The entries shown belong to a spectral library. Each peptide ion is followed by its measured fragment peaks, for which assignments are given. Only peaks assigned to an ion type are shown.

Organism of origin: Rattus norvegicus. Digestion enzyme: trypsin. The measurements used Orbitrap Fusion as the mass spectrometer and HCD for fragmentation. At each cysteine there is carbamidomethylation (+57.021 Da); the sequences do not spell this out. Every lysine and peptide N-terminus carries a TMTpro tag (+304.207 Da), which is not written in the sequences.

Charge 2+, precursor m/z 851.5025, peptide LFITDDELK
120.0812; I=50 imm. F
215.1395; I=4 internal IT
305.2148; I=74 whole tag
390.3040; I=38 a1
418.2993; I=84 b1
451.3208; I=100 y1
461.1521; I=5 internal TDDE
537.3743; I=15 a2
564.4055; I=17 y2
565.3683; I=47 b2
650.4564; I=6 a3
678.4520; I=18 b3
693.4474; I=18 y3
779.4961; I=5 b4
808.4738; I=4 y4
894.5276; I=7 b5
1009.5523; I=5 b6
1024.5503; I=8 y6
1138.6000; I=13 b7
ID confidence: 0.99

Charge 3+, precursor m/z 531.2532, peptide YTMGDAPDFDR
120.0814; I=7 imm. F
136.0761; I=6 imm. Y
158.0927; I=7 y1-NH3
169.0983; I=5 internal AP
173.0560; I=5 internal GD
175.1193; I=100 y1
185.0926; I=14 internal PD-CO
213.0872; I=33 internal PD
235.1083; I=13 internal DF-CO
263.1033; I=4 internal DF
273.1198; I=6 y2-NH3
305.2151; I=21 whole tag
325.1512; I=9 y5²⁺
420.1894; I=4 y3-NH3
437.2150; I=64 y3
440.2843; I=22 a1
468.2785; I=59 b1
475.1830; I=7 internal PDFD
541.3326; I=6 a2
551.3156; I=25 b2-H2O
552.2428; I=44 y4
569.3268; I=74 b2
632.2687; I=5 y5-NH3
649.2957; I=52 y5
720.3320; I=22 y6
757.3880; I=6 b4
872.4142; I=6 b5
892.3814; I=5 y8
ID confidence: 0.99